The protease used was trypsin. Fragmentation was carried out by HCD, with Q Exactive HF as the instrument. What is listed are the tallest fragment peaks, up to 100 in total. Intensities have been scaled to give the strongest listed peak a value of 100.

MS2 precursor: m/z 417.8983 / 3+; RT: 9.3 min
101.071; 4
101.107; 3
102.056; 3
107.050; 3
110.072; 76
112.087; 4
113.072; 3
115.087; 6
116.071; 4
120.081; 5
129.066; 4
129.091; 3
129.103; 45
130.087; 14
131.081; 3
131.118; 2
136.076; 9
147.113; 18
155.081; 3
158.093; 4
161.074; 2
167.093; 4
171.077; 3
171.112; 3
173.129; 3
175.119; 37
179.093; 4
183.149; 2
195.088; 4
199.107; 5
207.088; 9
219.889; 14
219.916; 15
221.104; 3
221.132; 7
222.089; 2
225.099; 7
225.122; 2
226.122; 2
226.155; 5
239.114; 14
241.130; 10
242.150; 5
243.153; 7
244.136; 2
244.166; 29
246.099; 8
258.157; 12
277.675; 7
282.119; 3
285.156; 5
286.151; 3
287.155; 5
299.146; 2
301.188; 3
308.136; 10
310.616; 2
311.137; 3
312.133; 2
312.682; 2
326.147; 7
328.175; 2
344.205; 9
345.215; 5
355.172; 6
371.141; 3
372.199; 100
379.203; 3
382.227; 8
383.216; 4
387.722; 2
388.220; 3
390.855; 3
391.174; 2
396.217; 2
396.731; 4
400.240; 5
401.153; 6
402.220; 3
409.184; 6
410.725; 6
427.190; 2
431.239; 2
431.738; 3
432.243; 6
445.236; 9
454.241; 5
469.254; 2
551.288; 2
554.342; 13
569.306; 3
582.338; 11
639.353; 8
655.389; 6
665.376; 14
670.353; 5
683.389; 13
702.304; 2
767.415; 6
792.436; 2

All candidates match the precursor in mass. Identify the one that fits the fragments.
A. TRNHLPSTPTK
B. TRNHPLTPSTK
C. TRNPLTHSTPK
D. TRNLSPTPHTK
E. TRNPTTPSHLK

It's C: TRNPLTHSTPK.

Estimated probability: 99%
Ion assignments: 101.107 Imm-K; 110.072 Imm-H; 112.087 Imm-R-NH3; 129.103 y_1-H2O; 130.087 y_1-NH3; 147.113 y_1; 171.112 int. TP-CO; 199.107 int. TP; 207.088 int. HS-H2O; 221.104 int. TH-H2O; 225.099 int. HS; 226.122 b_4-H2O 2+; 226.155 y_2-H2O; 239.114 int. TH; 241.130 b_2-NH3; 244.166 y_2; 258.157 b_2; 285.156 y_5 2+; 308.136 int. THS-H2O; 326.147 int. THS; 344.205 a_3; 345.215 y_3; 355.172 b_3-NH3; 372.199 b_3; 383.216 y_7-H2O 2+; 410.725 b_7 2+; 431.738 y_8-H2O 2+; 432.243 y_4; 445.236 b_8-H2O 2+; 454.241 b_8 2+; 469.254 b_4; 551.288 y_5-H2O; 554.342 a_5; 569.306 y_5; 582.338 b_5; 655.389 a_6; 665.376 b_6-H2O; 670.353 y_6; 683.389 b_6